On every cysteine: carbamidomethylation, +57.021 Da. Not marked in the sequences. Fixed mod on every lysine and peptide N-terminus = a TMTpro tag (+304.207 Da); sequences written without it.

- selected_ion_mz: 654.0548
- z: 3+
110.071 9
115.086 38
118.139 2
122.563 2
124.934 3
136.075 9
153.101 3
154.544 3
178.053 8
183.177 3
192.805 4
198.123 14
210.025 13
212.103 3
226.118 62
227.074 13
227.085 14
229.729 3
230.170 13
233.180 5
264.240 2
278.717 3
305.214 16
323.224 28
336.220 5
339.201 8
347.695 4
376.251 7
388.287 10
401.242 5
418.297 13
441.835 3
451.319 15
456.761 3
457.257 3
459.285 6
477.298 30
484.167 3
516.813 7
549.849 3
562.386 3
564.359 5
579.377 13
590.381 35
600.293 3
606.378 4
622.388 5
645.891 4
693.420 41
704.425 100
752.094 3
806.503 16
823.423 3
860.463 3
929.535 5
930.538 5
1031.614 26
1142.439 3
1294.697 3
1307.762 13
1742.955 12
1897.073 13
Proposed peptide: ATINPQPQINQK
Posterior probability: 0.99
Theoretical neutral mass: 1959.1399 Da; Error: +1.4 ppm; Intensity explained: 57%; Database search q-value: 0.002; Cleavage: one end was not made by the enzyme
Peak identities: y1 (451.319) | y2 (579.377) | y3 (693.420) | y4 (806.503) | y6 (1031.614) | b1 (376.251) | b2 (477.298) | b3 (590.381) | b4 (704.425) | b6 (929.535) | b2-H2O (459.285) | a3 (562.386) | PQ-CO internal (198.123) | NP internal (212.103) | PQ internal (226.118) | PQI internal (339.201) | tag ion (305.214) | b6 iso1 (930.538)

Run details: Proteolysis: trypsin. The instrument in this experiment was Orbitrap Exploris 480. The peak lists were processed by MaxQuant, which moves fragments of known charge to their 1+ m/z.